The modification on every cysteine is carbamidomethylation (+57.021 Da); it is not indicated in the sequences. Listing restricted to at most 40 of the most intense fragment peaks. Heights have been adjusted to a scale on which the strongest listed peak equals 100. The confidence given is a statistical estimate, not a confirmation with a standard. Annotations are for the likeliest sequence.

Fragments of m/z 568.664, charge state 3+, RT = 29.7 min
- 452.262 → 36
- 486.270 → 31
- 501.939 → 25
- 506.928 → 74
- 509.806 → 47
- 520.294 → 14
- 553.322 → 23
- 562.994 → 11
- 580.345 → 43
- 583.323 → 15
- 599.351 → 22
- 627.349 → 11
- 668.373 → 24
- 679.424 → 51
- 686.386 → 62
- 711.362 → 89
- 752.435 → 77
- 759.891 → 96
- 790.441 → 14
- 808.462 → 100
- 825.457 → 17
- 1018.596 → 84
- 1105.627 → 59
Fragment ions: 580.345 (y5), 679.424 (y6), 808.462 (y7), 1018.596 (y9), 509.806 (y9(2+)), 1105.627 (y10), 553.322 (y10(2+)), 752.435 (y14(2+)), 599.351 (b6), 686.386 (b7), 790.441 (y7-H2O), 452.262 (y8-H2O(2+)), 668.373 (b7-H2O), 562.994 (precursor-NH3(3+))
Putative IDs:
- SIGKNVSPIEVKFTGK, 90%
Mods: none; Molecular formula: C77H130N20O23; Calculated monoisotopic mass: 1702.9618 Da; Matched intensity: 64%; Bond coverage: 6 of 15; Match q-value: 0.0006

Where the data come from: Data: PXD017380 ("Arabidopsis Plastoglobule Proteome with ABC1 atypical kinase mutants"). The sample was taken from Arabidopsis thaliana. Experimental condition: strain: Col-0; time: 2.5 weeks growth; medium: soil, 16 hour photoperiod. Enzyme: trypsin. Instrument for these spectra: Q Exactive.